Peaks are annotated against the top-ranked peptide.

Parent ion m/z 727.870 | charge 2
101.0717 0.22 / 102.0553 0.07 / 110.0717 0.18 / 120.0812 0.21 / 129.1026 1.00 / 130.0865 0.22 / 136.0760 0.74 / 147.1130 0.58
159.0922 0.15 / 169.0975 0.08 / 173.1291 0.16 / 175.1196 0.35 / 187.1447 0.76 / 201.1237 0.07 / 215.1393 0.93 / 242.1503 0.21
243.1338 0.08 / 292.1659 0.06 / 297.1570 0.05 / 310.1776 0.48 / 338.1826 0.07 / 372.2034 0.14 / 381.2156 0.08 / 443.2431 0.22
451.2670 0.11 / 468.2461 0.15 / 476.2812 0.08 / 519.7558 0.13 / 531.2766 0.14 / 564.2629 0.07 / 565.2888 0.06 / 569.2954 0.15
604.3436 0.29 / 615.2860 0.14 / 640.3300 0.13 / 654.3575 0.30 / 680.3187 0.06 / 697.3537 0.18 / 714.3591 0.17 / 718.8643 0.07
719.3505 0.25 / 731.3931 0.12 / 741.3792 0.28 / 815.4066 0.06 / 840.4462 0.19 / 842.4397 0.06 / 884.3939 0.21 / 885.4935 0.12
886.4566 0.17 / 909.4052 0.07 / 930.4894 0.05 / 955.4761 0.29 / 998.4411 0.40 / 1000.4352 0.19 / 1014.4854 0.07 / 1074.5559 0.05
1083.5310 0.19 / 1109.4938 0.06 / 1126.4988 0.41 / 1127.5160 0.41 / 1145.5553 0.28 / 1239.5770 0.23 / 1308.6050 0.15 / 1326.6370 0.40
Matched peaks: 147.1130 is y1; 310.1776 is y2; 381.2156 is y3; 468.2461 is y4; 569.2954 is y5; 640.3300 is y6; 741.3792 is y7; 840.4462 is y8; 955.4761 is y9; 1083.5310 is y10; 1326.6370 is y12; 372.2034 is b3; 615.2860 is b5; 714.3591 is b6; 815.4066 is b7; 1145.5553 is b11; 129.1026 is y1-H2O; 130.0865 is y1-NH3; 292.1659 is y2-H2O; 169.0975 is b2-NH3; 718.8643 is parent-H2O(2+); 719.3505 is parent-NH3(2+); 101.0717 is imm(Q); 136.0760 is imm(Y); 159.0922 is imm(W)
Likeliest peptide: KGWQDVTATSAYK
How sure: 0.99
Other contenders: none in contention
Elemental formula: C65H99N17O21; Source protein: Tumor protein D52 (TPD52, P55327); Protein positions: 125-137; Neutral mass: 1453.725 Da

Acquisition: The sample derives from Homo sapiens. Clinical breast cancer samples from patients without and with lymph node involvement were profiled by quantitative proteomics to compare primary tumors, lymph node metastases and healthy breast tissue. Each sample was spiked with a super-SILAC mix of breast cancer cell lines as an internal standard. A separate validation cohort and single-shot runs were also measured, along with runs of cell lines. Sample conditions: material: cell line. The spectra were recorded with HCD fragmentation.